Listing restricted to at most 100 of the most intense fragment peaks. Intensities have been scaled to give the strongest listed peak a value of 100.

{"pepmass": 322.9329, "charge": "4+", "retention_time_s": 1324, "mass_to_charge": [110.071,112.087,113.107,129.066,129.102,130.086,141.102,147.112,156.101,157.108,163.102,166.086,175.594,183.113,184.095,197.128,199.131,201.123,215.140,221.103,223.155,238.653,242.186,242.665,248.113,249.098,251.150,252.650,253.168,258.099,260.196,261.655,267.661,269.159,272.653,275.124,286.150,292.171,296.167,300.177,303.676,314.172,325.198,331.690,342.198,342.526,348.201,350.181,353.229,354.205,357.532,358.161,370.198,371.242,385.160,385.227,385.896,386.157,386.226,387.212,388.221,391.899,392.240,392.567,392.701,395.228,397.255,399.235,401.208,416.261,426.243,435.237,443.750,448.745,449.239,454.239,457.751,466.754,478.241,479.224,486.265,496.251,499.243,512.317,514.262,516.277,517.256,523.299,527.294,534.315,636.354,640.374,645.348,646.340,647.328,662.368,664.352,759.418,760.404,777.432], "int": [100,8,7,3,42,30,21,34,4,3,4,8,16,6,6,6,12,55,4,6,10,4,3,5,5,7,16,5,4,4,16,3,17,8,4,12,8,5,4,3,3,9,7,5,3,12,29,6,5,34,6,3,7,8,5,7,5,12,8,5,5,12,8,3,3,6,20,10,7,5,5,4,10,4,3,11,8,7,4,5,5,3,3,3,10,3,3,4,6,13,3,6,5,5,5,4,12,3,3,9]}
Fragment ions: 110.071 = immonium H, 112.087 = immonium R-NH3, 129.102 = y1-H2O, 130.086 = y1-NH3, 147.112 = y1, 199.131 = y3^2, 201.123 = a2, 223.155 = internal HL-CO, 242.186 = y2-H2O, 251.150 = internal HL, 260.196 = y2, 267.661 = y4^2, 275.124 = internal HH, 286.150 = internal RE, 331.690 = y5^2, 354.205 = y8^3, 391.899 = y9^3, 397.255 = y3, 399.235 = internal LRE, 443.750 = y7-H2O^2, 486.265 = a4, 496.251 = b4-H2O, 512.317 = internal LREI, 514.262 = b4, 527.294 = internal REIQ, 534.315 = y4, 645.348 = y5-NH3, 662.368 = y5
Proposed sequence: DLREIQHHLK [0.99]
Mods: none | Formula: C56H93N19O16 | Explained intensity: 53% | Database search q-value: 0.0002

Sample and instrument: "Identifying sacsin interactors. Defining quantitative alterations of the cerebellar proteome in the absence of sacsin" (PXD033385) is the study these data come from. Species listed for the study: Homo sapiens and Mus musculus. Enzyme: trypsin. Fragmentation used: HCD.